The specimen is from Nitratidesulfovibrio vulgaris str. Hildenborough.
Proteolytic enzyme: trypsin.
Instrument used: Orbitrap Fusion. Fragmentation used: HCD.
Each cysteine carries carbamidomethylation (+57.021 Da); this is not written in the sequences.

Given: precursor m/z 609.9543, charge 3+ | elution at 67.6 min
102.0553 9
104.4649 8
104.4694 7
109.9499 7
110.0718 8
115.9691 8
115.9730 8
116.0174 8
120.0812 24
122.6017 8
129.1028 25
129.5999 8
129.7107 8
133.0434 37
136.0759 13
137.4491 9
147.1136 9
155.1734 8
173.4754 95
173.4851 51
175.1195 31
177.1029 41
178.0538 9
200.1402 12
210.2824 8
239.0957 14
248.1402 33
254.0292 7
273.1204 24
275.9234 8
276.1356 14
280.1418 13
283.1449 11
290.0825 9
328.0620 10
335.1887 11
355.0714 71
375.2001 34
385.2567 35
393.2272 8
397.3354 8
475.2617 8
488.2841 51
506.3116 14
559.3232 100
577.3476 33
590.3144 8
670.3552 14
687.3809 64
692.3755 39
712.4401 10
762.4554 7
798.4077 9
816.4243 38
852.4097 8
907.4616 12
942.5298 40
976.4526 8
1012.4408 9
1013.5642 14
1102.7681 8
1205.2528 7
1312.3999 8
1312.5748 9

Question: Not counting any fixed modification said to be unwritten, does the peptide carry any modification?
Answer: No, none.

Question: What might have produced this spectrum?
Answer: AAHLLADCCEQAIAER, 99%

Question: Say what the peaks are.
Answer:
- y1, 175.1195
- y3, 375.2001
- y4, 488.2841
- y5, 559.3232
- y6, 687.3809
- y7, 816.4243
- y8, 976.4526
- b3, 280.1418
- b4, 393.2272
- b5, 506.3116
- b6, 577.3476
- b7, 692.3755
- b8, 852.4097
- b9, 1012.4408
- y6-NH3, 670.3552
- y6-H2O²⁺, 335.1887
- y7-H2O, 798.4077
- imm(E), 102.0553
- imm(H), 110.0718
- imm(C(cam)), 133.0434

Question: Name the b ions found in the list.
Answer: b3, b4, b5, b6, b7, b8 and b9.